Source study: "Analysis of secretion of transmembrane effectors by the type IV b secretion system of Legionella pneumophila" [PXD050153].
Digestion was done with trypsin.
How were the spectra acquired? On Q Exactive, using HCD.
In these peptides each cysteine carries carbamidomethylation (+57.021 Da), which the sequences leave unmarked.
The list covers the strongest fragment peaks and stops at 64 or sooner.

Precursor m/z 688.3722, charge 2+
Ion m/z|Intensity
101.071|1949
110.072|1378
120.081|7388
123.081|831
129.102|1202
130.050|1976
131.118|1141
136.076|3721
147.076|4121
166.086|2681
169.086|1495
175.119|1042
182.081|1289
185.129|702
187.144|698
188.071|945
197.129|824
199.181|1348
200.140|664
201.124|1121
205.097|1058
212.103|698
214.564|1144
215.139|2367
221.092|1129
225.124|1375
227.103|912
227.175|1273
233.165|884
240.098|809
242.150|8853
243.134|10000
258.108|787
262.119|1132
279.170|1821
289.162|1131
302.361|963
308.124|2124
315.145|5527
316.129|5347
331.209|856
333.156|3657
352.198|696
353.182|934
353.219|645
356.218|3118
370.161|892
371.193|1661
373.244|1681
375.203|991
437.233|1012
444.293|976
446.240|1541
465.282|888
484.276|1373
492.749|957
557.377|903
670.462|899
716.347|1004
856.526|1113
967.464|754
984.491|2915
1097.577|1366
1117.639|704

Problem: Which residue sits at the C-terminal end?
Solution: F, that is, phenylalanine.

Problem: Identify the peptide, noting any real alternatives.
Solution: LTHLYNNQLLF (99%)

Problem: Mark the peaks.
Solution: 166.09 y1, 279.17 y2, 215.14 b2, 352.20 b3, 465.28 b4, 984.49 b8, 492.75 b8^2+, 1097.58 b9, 197.13 b2-18, 967.46 b8-17, 187.14 a2, 101.07 immonium Q, 110.07 immonium H, 120.08 immonium F, 136.08 immonium Y

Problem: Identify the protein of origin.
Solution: Outer membrane beta-barrel protein (O6C86_01970, A0AAP3HBY8), residues 243 to 253 (shared; other genes: 5).